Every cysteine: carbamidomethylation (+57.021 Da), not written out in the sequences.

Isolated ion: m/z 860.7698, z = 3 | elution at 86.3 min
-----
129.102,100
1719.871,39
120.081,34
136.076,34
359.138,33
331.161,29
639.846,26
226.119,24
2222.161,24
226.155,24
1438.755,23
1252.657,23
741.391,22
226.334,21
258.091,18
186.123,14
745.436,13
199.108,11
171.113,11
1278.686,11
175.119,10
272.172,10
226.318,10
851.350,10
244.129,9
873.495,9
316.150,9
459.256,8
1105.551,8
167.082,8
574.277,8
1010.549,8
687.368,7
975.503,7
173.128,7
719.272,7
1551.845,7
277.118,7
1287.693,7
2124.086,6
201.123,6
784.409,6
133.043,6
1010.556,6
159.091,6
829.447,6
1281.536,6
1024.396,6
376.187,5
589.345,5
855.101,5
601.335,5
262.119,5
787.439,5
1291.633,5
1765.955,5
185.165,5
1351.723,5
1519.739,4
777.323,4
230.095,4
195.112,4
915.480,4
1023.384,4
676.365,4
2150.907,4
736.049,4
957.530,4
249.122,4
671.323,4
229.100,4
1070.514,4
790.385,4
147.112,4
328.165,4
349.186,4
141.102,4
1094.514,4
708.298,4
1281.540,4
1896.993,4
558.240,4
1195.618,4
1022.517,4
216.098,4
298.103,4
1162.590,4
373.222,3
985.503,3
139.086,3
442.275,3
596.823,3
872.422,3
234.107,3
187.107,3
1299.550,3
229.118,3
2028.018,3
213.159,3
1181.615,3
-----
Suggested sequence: CPTPPMMTLISVGGQHQGVFGLPR
Certainty: firm
Mods: only the fixed ones
Calculated mass: 2579.2811 Da
Explained intensity: 34%
Backbone bonds with an ion: 15 of 23
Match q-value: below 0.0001
Protein: Palmitoyl-protein thioesterase 1 (Ppt1, P45479)
Residues: 128-151
Order not shown by the fragments: C1-P2, P4-M6, T8-L9, G13-Q15, G18-V19, G21-L22
Peak identities: 120.08 (imm. F), 359.14 (b3), 226.12 (internal SVG-H2O), 2222.16 (y21), 1438.76 (y14), 1252.66 (y12), 741.39 (y21+++), 258.09 (b2), 745.44 (y7), 175.12 (y1), 272.17 (y2), 244.13 (internal SVG), 873.50 (y8), 574.28 (internal PMMTL), 1551.85 (y15), 133.04 (a1), 1010.56 (y9), 589.35 (y5), 855.10 (parent-NH3+++), 1765.96 (y17), 1351.72 (y13), 230.10 (a2), 676.37 (y13++), 671.32 (internal PPMMTL), 1896.99 (y18), 558.24 (internal PPMMT), 373.22 (y7++), 442.28 (y4)

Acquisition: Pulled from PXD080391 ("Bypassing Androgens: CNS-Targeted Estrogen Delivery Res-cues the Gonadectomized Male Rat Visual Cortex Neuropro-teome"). Taxonomy: Rattus norvegicus. The proteins were cleaved with trypsin. Instrument = Orbitrap Exploris 480.